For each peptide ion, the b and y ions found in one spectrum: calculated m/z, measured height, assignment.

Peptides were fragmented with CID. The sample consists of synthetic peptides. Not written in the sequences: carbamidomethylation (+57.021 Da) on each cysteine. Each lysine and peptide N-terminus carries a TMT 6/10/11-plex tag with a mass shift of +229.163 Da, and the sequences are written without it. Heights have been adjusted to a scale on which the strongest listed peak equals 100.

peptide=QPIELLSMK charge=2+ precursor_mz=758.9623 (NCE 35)
358.229, 36 <b(1)+>
376.276, 10 <y(1)+>
455.282, 2 <b(2)+>
507.316, 7 <y(2)+>
568.366, 5 <b(3)+>
594.348, 17 <y(3)+>
697.408, 14 <b(4)+>
707.432, 14 <y(4)+>
810.492, 15 <b(5)+>
820.516, 13 <y(5)+>
923.576, 12 <b(6)+>
949.559, 10 <y(6)+>
1010.608, 6 <b(7)+>
1062.643, 3 <y(7)+>
1141.649, 4 <b(8)+>
1159.696, 100 <y(8)+>

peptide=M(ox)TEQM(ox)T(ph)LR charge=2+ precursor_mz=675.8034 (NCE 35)
288.203, 100 <y(2)+>
308.630, 1 <y(4)++>
377.206, 9 <b(1)+>
469.217, 3 <y(3)+>
478.253, 3 <b(2)+>
487.704, 1 <y(7)++>
607.296, 27 <b(3)+>
616.252, 5 <y(4)+>
735.354, 7 <b(4)+>
744.311, 2 <y(5)+>
873.354, 2 <y(6)+>
882.390, 5 <b(5)+>
974.401, 8 <y(7)+>
1063.404, 2 <b(6)+>
1176.488, 4 <b(7)+>

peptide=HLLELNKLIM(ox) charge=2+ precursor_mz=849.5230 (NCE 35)
367.229, 12 <b(1)+>
480.313, 18 <b(2)+>
593.397, 12 <b(3)+>
653.916, 29 <b(7)++>
710.458, 100 <b(8)++>
722.440, 24 <b(4)+>
767.000, 100 <b(9)++>
835.524, 12 <b(5)+>
949.567, 6 <b(6)+>
976.606, 12 <y(6)+>
1105.649, 12 <y(7)+>
1218.733, 12 <y(8)+>
1331.817, 12 <y(9)+>

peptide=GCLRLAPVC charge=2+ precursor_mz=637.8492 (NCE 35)
179.048, 2 <y(1)+>
278.117, 6 <y(2)+>
287.192, 3 <b(1)+>
358.200, 2 <y(6)++>
358.707, 24 <b(4)++>
375.170, 36 <y(3)+>
414.742, 3 <y(7)++>
415.249, 12 <b(5)++>
446.207, 9 <y(4)+>
447.222, 11 <b(2)+>
450.768, 36 <b(6)++>
494.757, 1 <y(8)++>
499.294, 37 <b(7)++>
548.829, 100 <b(8)++>
559.291, 17 <y(5)+>
560.306, 21 <b(3)+>
715.392, 15 <y(6)+>
716.407, 23 <b(4)+>
828.476, 8 <y(7)+>
829.492, 13 <b(5)+>
900.529, 37 <b(6)+>
988.507, 5 <y(8)+>
997.581, 1 <b(7)+>
1096.650, 12 <b(8)+>

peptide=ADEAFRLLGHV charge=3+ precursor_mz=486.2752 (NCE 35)
255.145, 2 <y(2)+>
312.167, 3 <y(3)+>
416.234, 14 <b(2)+>
421.256, 1 <y(7)++>
425.251, 1 <y(4)+>
456.774, 11 <y(8)++>
460.245, 5 <b(6)++>
516.787, 4 <b(7)++>
521.296, 14 <y(9)++>
538.335, 1 <y(5)+>
545.277, 7 <b(3)+>
573.329, 18 <b(8)++>
601.840, 100 <b(9)++>
616.314, 3 <b(4)+>
670.370, 51 <b(10)++>

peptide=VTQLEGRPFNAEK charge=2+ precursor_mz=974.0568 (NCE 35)
329.239, 18 <b(1)+>
376.276, 35 <y(1)+>
430.286, 15 <b(2)+>
467.763, 1 <y(6)++>
505.318, 11 <y(2)+>
507.301, 2 <b(7)++>
545.814, 4 <y(7)++>
558.345, 36 <b(3)+>
574.325, 27 <y(8)++>
576.355, 14 <y(3)+>
629.361, 2 <b(9)++>
638.846, 3 <y(9)++>
671.429, 30 <b(4)+>
686.383, 9 <b(10)++>
690.398, 12 <y(4)+>
695.388, 4 <y(10)++>
721.901, 6 <b(11)++>
759.417, 5 <y(11)++>
786.423, 33 <b(12)++>
800.472, 80 <b(5)+>
809.941, 20 <y(12)++>
837.467, 4 <y(5)+>
857.493, 13 <b(6)+>
934.520, 100 <y(6)+>
1013.594, 36 <b(7)+>
1090.621, 5 <y(7)+>
1110.647, 1 <b(8)+>
1147.642, 82 <y(8)+>
1257.715, 6 <b(9)+>
1276.685, 20 <y(9)+>
1371.758, 12 <b(10)+>
1389.769, 14 <y(10)+>
1442.795, 7 <b(11)+>
1517.827, 5 <y(11)+>
1571.838, 33 <b(12)+>
1618.875, 30 <y(12)+>

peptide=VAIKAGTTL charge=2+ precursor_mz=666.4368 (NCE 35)
233.150, 1 <y(2)+>
329.239, 29 <b(1)+>
400.276, 29 <b(2)+>
435.812, 44 <b(4)++>
462.256, 2 <y(5)+>
466.803, 2 <y(7)++>
471.331, 36 <b(5)++>
499.842, 37 <b(6)++>
502.321, 1 <y(8)++>
513.360, 22 <b(3)+>
550.366, 100 <b(7)++>
600.889, 96 <b(8)++>
819.514, 39 <y(6)+>
870.618, 9 <b(4)+>
932.598, 22 <y(7)+>
941.655, 6 <b(5)+>
998.676, 2 <b(6)+>
1003.635, 71 <y(8)+>
1099.724, 2 <b(7)+>

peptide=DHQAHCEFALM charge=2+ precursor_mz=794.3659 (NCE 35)
345.197, 5 <b(1)+>
409.709, 2 <b(5)++>
481.248, 1 <y(4)+>
482.256, 2 <b(2)+>
489.724, 5 <b(6)++>
554.246, 15 <b(7)++>
610.291, 5 <y(5)+>
627.780, 52 <b(8)++>
663.298, 100 <b(9)++>
681.352, 9 <b(4)+>
719.840, 64 <b(10)++>
770.321, 3 <y(6)+>
818.411, 10 <b(5)+>
907.380, 4 <y(7)+>
978.441, 3 <b(6)+>
1107.484, 3 <b(7)+>
1243.535, 3 <y(10)+>

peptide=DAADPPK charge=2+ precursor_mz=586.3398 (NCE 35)
345.197, 3 <b(1)+>
376.276, 24 <y(1)+>
416.234, 2 <b(2)+>
473.328, 2 <y(2)+>
487.271, 3 <b(3)+>
570.381, 85 <y(3)+>
602.298, 100 <b(4)+>

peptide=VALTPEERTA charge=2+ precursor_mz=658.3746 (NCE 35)
329.239, 30 <b(1)+>
347.204, 24 <y(3)+>
351.674, 2 <y(6)++>
400.276, 31 <b(2)+>
402.198, 1 <y(7)++>
458.740, 9 <y(8)++>
476.246, 95 <y(4)+>
494.259, 1 <y(9)++>
513.360, 38 <b(3)+>
563.327, 49 <b(8)++>
605.289, 15 <y(5)+>
613.851, 32 <b(9)++>
614.407, 89 <b(4)+>
702.342, 36 <y(6)+>
711.460, 3 <b(5)+>
803.389, 31 <y(7)+>
840.503, 100 <b(6)+>
916.473, 26 <y(8)+>
969.545, 73 <b(7)+>
987.511, 76 <y(9)+>

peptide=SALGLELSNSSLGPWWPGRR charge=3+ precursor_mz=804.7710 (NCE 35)
243.151, 3 <y(4)++>
317.202, 19 <b(1)+>
336.190, 5 <y(5)++>
388.239, 24 <b(2)+>
429.230, 3 <y(6)++>
477.756, 11 <y(7)++>
485.294, 19 <y(4)+>
501.323, 46 <b(3)+>
506.267, 19 <y(8)++>
558.345, 51 <b(4)+>
562.809, 8 <y(9)++>
606.325, 8 <y(10)++>
649.841, 16 <y(11)++>
671.374, 84 <y(5)+>
706.863, 14 <y(12)++>
750.379, 32 <y(13)++>
806.921, 5 <y(14)++>
857.453, 5 <y(6)+>
871.442, 22 <y(15)++>
913.556, 54 <b(7)+>
927.984, 8 <y(16)++>
954.506, 8 <y(7)+>
956.495, 30 <y(17)++>
1000.588, 27 <b(8)+>
1011.527, 16 <y(8)+>
1013.036, 32 <y(18)++>
1048.555, 51 <y(19)++>
1114.631, 19 <b(9)+>
1119.597, 100 <b(19)++>
1124.611, 5 <y(9)+>
1201.663, 11 <b(10)+>
1211.643, 5 <y(10)+>
1288.695, 5 <b(11)+>
1401.779, 11 <b(12)+>
1458.800, 14 <b(13)+>
1741.932, 3 <b(15)+>